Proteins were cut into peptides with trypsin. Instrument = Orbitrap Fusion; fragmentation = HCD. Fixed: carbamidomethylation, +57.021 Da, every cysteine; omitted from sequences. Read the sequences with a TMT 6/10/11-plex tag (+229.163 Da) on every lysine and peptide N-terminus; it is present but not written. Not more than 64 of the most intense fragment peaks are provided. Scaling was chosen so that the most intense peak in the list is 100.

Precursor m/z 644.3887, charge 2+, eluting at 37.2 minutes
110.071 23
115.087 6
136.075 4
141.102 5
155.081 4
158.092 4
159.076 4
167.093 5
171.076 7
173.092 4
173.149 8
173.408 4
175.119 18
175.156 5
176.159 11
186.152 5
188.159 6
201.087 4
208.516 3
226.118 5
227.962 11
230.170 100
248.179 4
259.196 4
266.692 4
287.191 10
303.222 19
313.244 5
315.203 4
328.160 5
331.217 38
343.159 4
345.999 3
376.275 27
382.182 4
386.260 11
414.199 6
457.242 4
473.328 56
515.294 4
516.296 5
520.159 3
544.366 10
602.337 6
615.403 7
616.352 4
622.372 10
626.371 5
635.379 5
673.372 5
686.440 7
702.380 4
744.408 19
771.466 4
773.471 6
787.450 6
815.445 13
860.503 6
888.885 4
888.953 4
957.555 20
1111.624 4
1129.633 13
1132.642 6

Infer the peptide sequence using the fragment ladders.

Precursor record: m/z 644.3887 | charge 2+ | neutral mass 1286.763 Da.

y series, C-terminal end first, starting from the mass of water plus a proton (19.018):
y1 376.275: +357.257 = K(+229.16)
y2 473.328: +97.053 = P
y3 544.366: +71.038 = A
y4 615.403: +71.037 = A
y5 686.440: +71.037 = A
y6 773.471: +87.031 = S
y7 860.503: +87.032 = S
y8 957.555: +97.052 = P
From the last y ion up to MH+: 330.22 = T with the terminal +229.16

b ladder as read from the N-terminus, with a proton (1.007) as the base:
b1 331.217: +330.210 = T with the terminal +229.16
b? 602.337: +271.120 = possibly D + R
b? 673.372: +71.035 = A
b? 744.408: +71.036 = A
b? 815.445: +71.037 = A
Going from the last b ion to the whole peptide (MH+ minus water): 454.31 = possibly K(+229.16) + P

Match = TPSSAAAPK, mass (calc.) = 1286.760 Da.

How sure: 0.99
Annotated peaks: {"230.170": "whole tag", "303.222": "a1", "331.217": "b1", "343.159": "PSSA internal", "376.275": "y1", "414.199": "PSSAA internal", "473.328": "y2", "544.366": "y3", "602.337": "b4", "615.403": "y4", "635.379": "prec-H2O²⁺", "673.372": "b5", "686.440": "y5", "744.408": "b6", "773.471": "y6", "787.450": "a7", "815.445": "b7", "860.503": "y7", "957.555": "y8"}